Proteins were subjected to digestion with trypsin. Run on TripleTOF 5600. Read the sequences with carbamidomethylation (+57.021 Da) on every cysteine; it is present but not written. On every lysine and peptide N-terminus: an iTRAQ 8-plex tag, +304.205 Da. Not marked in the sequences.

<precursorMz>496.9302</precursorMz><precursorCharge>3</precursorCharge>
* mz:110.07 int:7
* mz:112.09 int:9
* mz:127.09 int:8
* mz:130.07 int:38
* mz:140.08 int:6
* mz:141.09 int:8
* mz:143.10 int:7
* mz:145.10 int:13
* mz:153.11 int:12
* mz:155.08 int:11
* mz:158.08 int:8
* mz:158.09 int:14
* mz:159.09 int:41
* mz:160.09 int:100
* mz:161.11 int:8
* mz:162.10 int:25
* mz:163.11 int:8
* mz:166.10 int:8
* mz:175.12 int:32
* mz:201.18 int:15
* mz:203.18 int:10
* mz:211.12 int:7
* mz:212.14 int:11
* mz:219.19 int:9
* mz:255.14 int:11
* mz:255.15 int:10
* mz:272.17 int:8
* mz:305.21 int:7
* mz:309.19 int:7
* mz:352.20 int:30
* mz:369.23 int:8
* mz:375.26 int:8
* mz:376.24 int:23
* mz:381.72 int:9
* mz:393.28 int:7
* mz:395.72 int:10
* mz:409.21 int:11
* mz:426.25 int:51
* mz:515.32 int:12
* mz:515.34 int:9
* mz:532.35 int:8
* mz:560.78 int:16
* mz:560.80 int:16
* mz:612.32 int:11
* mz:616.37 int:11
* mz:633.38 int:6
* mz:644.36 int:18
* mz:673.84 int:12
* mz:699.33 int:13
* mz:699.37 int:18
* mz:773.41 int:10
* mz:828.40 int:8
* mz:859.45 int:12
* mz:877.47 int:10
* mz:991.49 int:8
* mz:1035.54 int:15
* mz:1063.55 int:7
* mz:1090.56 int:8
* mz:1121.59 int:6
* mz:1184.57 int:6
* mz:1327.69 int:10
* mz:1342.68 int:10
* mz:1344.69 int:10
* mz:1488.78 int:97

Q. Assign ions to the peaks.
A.
ion	m/z
y1 +R	175.12
y2 +P	272.17
y3 +P	369.23
y4 +G	426.25
y5 +W	612.32
y6 +S	699.37
y7 +E	828.40
b1 +A	376.24
b2 +R	532.35
b4++ +EE	395.72
b5 +S	877.47
b6 +W	1063.55
b7++ +G	560.80
y2-NH3	255.14
y3-NH3	352.20
b2-NH3	515.32
b3-NH3	644.36
b4-NH3	773.41
b5-H2O	859.45
Imm-R-NH3	112.09
Imm-W	159.09
cleaved tag	305.21

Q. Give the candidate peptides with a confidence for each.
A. AREESWGPPR (very high)

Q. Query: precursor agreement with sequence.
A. By calculation the m/z is 496.9335, which means an error of -6.7 ppm.

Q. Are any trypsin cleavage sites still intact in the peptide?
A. Uncut after R2; total 1.